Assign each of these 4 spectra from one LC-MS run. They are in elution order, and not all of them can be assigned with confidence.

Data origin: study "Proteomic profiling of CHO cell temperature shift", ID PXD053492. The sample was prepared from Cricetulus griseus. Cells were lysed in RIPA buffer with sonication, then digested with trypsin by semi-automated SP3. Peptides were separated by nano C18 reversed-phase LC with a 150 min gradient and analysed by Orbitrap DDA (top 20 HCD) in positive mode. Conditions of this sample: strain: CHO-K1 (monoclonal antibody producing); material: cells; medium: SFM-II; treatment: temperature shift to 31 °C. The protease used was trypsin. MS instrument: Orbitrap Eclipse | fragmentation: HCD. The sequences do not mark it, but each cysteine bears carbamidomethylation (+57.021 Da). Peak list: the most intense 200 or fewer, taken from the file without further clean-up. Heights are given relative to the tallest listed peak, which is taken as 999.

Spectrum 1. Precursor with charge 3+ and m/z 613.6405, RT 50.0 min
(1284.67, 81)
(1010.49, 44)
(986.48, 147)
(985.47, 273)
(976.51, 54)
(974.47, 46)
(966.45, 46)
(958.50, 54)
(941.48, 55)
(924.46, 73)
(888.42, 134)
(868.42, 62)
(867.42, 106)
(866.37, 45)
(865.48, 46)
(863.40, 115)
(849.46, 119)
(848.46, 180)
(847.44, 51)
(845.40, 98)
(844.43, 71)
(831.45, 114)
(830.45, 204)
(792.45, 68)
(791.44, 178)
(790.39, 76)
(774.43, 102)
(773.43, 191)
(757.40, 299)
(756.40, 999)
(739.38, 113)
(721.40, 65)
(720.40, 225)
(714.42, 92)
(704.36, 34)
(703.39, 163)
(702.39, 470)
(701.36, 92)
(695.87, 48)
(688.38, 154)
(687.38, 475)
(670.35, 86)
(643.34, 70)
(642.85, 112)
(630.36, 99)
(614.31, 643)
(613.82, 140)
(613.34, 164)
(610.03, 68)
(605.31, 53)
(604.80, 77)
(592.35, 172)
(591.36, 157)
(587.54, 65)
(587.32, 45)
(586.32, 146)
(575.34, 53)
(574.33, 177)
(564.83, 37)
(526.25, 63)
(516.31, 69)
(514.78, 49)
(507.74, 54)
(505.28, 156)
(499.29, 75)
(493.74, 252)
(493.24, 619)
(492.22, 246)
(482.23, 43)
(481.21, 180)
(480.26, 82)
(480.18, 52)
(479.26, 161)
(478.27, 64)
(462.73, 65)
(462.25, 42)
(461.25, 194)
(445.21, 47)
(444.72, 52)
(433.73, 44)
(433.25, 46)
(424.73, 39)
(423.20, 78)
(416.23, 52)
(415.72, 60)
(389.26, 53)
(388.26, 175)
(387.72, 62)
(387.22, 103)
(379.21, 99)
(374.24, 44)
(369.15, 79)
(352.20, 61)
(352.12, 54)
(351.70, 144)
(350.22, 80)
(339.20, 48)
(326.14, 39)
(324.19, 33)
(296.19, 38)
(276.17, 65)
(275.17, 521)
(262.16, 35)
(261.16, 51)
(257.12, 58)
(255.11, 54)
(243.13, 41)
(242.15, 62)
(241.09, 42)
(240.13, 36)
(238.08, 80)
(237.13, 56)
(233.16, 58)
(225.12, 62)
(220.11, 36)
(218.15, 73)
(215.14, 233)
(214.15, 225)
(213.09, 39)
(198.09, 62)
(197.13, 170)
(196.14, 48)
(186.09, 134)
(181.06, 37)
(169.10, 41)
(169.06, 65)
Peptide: not identified

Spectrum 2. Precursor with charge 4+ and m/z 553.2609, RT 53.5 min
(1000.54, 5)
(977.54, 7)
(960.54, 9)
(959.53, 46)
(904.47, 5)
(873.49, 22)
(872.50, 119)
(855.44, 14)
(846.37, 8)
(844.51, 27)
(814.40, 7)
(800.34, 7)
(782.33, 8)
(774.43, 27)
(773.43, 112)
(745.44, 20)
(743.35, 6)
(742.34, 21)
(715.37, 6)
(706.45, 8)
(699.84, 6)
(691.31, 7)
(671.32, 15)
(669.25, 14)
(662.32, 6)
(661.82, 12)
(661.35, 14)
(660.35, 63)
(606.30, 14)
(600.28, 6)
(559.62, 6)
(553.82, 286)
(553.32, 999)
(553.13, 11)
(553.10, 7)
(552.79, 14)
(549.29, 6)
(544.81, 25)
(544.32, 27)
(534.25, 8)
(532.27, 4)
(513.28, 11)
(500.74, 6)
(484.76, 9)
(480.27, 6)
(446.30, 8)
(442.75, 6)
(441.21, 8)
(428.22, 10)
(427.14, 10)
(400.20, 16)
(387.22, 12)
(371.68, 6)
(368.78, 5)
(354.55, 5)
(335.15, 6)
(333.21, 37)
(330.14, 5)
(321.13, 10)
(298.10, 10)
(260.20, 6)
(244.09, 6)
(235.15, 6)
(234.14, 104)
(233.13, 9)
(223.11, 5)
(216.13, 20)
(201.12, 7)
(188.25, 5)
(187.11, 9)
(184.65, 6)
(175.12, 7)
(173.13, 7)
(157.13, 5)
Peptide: ECHPYLAQNELIAHCQAR - 0.90
Molecular formula: C93H144N30O29S2; Share of listed intensity explained: 6%; Bonds covered: 9 of 17; Order taken from the database: E1-H3, P4-L6, A7-Q8, A13-H14, C15-A17
Fragment ions: 175.12 y1; 371.68 y6(2+); 427.14 b3; 428.22 y7(2+); 484.76 y8(2+); 534.25 y4; 549.29 y9(2+); 606.30 y10(2+); 661.82 y11-17(2+); 662.32 y11-17(2+) isotope; 669.25 b5-18; 742.34 y6; 782.33 b6-18; 800.34 b6; 855.44 y7

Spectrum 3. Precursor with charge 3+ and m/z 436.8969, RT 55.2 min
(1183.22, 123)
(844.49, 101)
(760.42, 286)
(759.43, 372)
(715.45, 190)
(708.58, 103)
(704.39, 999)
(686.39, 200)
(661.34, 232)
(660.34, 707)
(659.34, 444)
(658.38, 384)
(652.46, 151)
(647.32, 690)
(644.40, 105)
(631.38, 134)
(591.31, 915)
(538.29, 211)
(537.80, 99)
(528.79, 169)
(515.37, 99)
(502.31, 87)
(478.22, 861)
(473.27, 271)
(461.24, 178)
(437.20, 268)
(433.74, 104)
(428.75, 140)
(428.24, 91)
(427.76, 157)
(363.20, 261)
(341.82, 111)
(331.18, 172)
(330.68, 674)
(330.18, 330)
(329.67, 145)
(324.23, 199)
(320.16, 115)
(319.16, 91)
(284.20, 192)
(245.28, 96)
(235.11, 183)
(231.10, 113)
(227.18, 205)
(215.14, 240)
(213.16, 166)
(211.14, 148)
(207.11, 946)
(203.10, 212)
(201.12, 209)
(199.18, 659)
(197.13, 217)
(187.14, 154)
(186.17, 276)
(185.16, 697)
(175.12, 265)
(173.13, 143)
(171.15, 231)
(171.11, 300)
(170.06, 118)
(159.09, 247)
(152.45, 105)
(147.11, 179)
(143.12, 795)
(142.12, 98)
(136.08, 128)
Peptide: SFETEAEVLKR - 0.90
Molecular formula: C57H93N15O20; Share of listed intensity explained: 13%; Bonds covered: 7 of 10; Order taken from the database: S1-F2, V8-K10
Fragment ions: 175.12 y1; 207.11 a2; 235.11 b2; 473.27 y8(2+); 515.37 y4; 528.79 y9-18(2+); 537.80 y9(2+); 644.40 y5; 715.45 y6; 844.49 y7

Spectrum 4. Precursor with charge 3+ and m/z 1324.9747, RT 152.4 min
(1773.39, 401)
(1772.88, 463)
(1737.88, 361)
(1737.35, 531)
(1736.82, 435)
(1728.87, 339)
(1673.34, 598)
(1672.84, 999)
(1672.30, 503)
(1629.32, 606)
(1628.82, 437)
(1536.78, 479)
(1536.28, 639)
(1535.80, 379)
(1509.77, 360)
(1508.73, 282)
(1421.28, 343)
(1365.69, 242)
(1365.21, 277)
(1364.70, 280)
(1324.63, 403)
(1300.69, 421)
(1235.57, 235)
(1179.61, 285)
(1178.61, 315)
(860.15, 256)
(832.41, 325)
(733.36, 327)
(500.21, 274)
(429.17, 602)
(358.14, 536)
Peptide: DQNAAESWDN(deam)LEADLIELSHLVTDFSLLVNSQQEK - 0.60; or DQNAAESWDNLEADLIELSHLVTDFSLLVNSQQEK isolated at M+1 - 0.30
The extra dalton could be deamidation or an isotope peak.
Fragment ions for the first candidate: 358.14 b3; 429.17 b4; 500.21 b5; 832.41 y7; 1364.70 y24(2+); 1365.21 y24(2+) isotope; 1536.28 y27(2+); 1536.78 y27(2+) isotope; 1672.84 y29(2+); 1673.34 y29(2+) isotope; 1737.35 y30(2+); 1772.88 y31(2+); 1773.39 y31(2+) isotope